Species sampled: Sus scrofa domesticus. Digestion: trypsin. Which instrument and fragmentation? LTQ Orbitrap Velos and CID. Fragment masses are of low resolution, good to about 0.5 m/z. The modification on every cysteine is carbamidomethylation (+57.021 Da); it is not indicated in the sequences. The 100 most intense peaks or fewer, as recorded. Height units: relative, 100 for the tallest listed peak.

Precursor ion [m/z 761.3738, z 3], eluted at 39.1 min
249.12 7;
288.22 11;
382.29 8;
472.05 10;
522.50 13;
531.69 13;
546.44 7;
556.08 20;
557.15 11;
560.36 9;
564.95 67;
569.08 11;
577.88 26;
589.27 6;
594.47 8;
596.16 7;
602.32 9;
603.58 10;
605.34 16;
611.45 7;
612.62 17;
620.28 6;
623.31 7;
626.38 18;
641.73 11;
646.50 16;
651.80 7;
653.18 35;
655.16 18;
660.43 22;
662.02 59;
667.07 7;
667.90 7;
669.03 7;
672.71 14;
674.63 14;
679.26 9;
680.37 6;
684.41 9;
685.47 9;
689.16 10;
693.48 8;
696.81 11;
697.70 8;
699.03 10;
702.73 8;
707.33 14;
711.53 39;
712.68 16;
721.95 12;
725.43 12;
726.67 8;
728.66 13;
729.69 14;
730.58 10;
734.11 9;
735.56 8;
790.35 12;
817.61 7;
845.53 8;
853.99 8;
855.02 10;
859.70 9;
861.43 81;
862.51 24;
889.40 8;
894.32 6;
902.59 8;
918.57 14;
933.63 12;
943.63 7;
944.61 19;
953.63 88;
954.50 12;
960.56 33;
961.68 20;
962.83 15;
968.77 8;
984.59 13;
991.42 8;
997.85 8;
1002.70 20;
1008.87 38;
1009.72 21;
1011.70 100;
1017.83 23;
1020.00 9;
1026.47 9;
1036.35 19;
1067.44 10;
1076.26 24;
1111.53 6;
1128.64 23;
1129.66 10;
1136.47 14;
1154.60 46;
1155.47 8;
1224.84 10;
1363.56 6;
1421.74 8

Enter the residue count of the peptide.
Residue count: 20.

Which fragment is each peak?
[(288.22, "y2+"), (546.44, "y4+"), (660.43, "y5+"), (861.43, "y7+"), (960.56, "y8+"), (1128.64, "y10+"), (564.95, "y10++"), (672.71, "y12++"), (853.99, "y15++"), (918.57, "y16++"), (1011.70, "y18++"), (1026.47, "b9+"), (1154.60, "b10+"), (577.88, "b10++"), (626.38, "b11++"), (662.02, "b12++"), (1421.74, "b13+"), (711.53, "b13++"), (933.63, "b17++"), (1111.53, "y10-NH3+"), (862.51, "y7+ isotope"), (961.68, "y8+ isotope"), (1129.66, "y10+ isotope"), (1155.47, "b10+ isotope")]

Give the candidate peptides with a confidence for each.
#1 IFVSEHPESQPAVNSNEEIR [99%]

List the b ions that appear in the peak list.
b9, b10, b11, b12, b13 and b17.

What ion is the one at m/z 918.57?
Assignment for m/z 918.57: y16++, i.e. the last 16 residues (EHPESQPAVNSNEEIR), charge 2+.